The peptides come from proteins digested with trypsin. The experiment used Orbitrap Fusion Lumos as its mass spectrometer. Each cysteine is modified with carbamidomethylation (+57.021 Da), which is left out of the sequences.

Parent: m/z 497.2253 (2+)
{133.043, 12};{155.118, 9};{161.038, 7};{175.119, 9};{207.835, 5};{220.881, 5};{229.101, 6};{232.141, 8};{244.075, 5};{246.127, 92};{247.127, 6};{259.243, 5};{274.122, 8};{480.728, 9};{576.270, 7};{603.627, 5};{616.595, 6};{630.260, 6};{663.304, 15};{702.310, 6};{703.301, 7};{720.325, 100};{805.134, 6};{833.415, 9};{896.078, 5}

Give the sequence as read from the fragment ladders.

The neutral mass calculated from the precursor m/z 497.2253 and charge 2+ is 992.436 Da.

y ions, from the C-terminus, starting at water plus a proton (19.018):
y1 175.119: +156.101 = R
y2 232.141: +57.022 = G
y? 576.270: +344.129 = a gap, not read here
y? 663.304: +87.034 = S
y? 720.325: +57.021 = G
y? 833.415: +113.090 = L/I
Remaining mass between the last y ion and MH+: 160.03 = C(+57.02)

Putting the steps together: CLGS<gap 344.129>GR. This is not a full sequence. L stands for leucine or isoleucine, which have the same mass.

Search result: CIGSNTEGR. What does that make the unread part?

NTE weighs 344.133, for the gap of 344.129.
Total: 992.435 Da calculated, 992.436 Da from the precursor.

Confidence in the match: 99%
Annotation: 133.043: a1 | 175.119: y1 | 232.141: y2 | 246.127: a2 | 274.122: b2 | 576.270: y5 | 663.304: y6 | 702.310: y7-H2O | 703.301: y7-NH3 | 720.325: y7 | 833.415: y8